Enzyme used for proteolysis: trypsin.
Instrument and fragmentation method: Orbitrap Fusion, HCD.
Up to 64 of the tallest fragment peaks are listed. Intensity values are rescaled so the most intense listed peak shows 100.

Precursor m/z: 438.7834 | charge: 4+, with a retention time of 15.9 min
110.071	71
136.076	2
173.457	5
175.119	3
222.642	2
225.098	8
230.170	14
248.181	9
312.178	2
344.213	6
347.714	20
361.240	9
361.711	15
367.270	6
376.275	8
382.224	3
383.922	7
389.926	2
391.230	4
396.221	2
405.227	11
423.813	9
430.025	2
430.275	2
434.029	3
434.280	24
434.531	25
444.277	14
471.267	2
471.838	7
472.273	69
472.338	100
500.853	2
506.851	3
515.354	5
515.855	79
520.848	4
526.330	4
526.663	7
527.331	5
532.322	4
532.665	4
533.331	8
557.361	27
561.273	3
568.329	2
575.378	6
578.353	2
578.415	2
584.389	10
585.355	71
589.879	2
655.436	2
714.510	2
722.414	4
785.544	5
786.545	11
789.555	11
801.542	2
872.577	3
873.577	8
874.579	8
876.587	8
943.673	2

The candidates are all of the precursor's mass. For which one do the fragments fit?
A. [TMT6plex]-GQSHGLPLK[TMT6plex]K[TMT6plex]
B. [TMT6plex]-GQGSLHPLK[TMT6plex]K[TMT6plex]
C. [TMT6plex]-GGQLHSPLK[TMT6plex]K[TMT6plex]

Option C: [TMT6plex]-GGQLHSPLK[TMT6plex]K[TMT6plex].

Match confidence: confident, 99%
Identified fragments: 110.071 [immonium H] | 225.098 [int HS] | 230.170 [tag ion] | 344.213 [b2] | 361.711 [b5++] | 367.270 [y2++] | 376.275 [y1] | 389.926 [y6+++] | 396.221 [b6-H2O++] | 405.227 [b6++] | 423.813 [y3++] | 434.280 [prec-H2O++++] | 434.531 [prec-NH3++++] | 444.277 [a3] | 472.273 [b3] | 472.338 [y4++] | 506.851 [y5-H2O++] | 515.855 [y5++] | 557.361 [a4] | 568.329 [b4-NH3] | 575.378 [y6-H2O++] | 584.389 [y6++] | 585.355 [b4] | 655.436 [int SPLK[TMT6plex]] | 722.414 [b5] | 943.673 [y4]